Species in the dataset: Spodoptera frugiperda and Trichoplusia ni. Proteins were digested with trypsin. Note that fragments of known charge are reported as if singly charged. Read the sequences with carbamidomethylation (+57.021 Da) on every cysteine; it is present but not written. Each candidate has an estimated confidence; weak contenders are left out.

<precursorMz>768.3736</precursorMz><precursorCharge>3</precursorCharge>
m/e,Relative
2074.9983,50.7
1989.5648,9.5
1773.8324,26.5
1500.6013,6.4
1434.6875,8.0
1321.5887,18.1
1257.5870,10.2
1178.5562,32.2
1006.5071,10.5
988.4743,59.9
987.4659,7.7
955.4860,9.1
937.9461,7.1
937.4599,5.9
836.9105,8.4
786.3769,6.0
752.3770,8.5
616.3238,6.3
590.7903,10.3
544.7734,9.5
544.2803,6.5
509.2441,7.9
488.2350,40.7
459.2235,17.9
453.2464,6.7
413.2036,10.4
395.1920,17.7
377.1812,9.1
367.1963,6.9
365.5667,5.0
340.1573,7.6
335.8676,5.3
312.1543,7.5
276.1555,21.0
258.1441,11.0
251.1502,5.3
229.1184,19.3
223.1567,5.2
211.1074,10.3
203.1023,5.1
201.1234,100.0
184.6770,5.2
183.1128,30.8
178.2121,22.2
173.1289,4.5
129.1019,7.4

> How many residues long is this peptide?
The peptide is 20 residues long.

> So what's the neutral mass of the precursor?
Using (m/z − 1.00728) × 3, the mass is 2302.099 Da.

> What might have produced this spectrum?
1) EVTTVTTHIDSDIM(+15.99)QKPDEK (99%)

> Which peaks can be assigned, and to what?
y2 = 276.1555; y4 = 488.2350; y5 = 616.3238; y11 = 1321.5887; y12 = 1434.6875; y13++ = 786.3769; y14++ = 836.9105; y15 = 1773.8324; y17++ = 987.4659; y18 = 2074.9983; b2 = 229.1184; y1-H2O = 129.1019; y2-H2O = 258.1441; b2-H2O = 211.1074; b3-H2O = 312.1543; b4-H2O = 413.2036; a2 = 201.1234; int. TT = 203.1023; int. HI-CO = 223.1567; int. HI = 251.1502; int. TTHI = 453.2464

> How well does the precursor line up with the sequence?
Theoretical m/z = 768.3739, thus error = -0.4 ppm.